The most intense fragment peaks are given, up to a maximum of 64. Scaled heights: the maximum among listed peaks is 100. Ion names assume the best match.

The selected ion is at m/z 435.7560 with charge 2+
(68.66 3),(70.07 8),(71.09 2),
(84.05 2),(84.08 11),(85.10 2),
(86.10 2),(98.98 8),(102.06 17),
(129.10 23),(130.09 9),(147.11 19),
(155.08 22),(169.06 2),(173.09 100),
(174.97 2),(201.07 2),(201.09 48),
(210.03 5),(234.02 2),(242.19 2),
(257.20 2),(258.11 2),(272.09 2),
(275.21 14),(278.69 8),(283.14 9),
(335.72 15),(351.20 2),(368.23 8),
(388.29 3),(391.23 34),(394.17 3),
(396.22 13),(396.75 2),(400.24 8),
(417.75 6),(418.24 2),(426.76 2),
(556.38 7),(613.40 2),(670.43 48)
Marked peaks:
- y1 +K, 147.11
- y2 +K, 275.21
- y3 +L, 388.29
- y5 +PA, 556.38
- y5 2+, 278.69
- y6 +G, 613.40
- y7 +G, 670.43
- y7 2+, 335.72
- y8 2+ +E, 400.24
- b2 +AE, 201.09
- b3 +G, 258.11
- y1-H2O, 129.10
- y1-NH3, 130.09
- y2-H2O, 257.20
- y8-H2O 2+, 391.23
- b5-H2O, 394.17
- a2, 173.09
- internal GP, 155.08
- internal LK, 242.19
- internal GGPA, 283.14
- imm(P), 70.07
- imm(E-H2O), 84.05
- imm(K-NH3), 84.08
- imm(L/I), 86.10
- imm(E), 102.06
Best candidate: AEGGPALKK
Confidence in the match: confident
Could also be: -
Chemical formula: C38H67N11O12; Calculated monoisotopic mass: 869.4971 Da; Error: +0.4 ppm; Share of listed intensity explained: 87%; Bond coverage: 7 of 8; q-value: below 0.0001; Source protein: DNA-directed RNA polymerase subunit beta (rpoB, Q51561); Protein positions: 989-997; Taxon: Pseudomonas aeruginosa; Measured neutral mass: 869.497 Da; Residues the ladder does not order: P5-A6

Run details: The material is from Pseudomonas aeruginosa PAO1. Experimental condition: strain: PAO1; material: cell lysate; medium: iron-starvation medium. Protein cleavage by trypsin. For these measurements the instrument was Q Exactive.